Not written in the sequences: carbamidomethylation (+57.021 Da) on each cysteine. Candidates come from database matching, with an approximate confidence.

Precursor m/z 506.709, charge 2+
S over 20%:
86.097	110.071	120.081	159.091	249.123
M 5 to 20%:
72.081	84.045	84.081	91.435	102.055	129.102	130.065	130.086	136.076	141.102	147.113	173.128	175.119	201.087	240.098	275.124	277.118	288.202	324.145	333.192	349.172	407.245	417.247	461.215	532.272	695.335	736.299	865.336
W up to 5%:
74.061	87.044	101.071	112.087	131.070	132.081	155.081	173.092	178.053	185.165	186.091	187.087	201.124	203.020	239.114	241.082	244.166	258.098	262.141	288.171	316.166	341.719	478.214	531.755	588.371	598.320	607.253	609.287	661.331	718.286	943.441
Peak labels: y1 +K (147.113), y2 +D (262.141), y3 +S (349.172), y4 +E (478.214), y5 +E (607.253), y6 +E (736.299), y7 +E (865.336), b2 +FE (277.118), y1-H2O (129.102), y1-NH3 (130.086), y6-H2O (718.286), a2 (249.123), Imm-E-H2O (84.045), Imm-K-NH3 (84.081), Imm-E (102.055), Imm-F (120.081)
Sequence: FEEEESDK (confidence 99%)
Modified residues: none
Backbone bonds with an ion: 7 of 7
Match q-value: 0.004
Protein: Methylcrotonoyl-CoA carboxylase subunit alpha, mitochondrial (Mccc1, Q99MR8)
Residues: 710-717
Species: Mus musculus
Neutral mass: 1011.403 Da
Residues the ladder does not order: none

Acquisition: The biological source of the sample is Mus musculus. Enzyme: trypsin. Instrument: Q Exactive (fragmentation by HCD).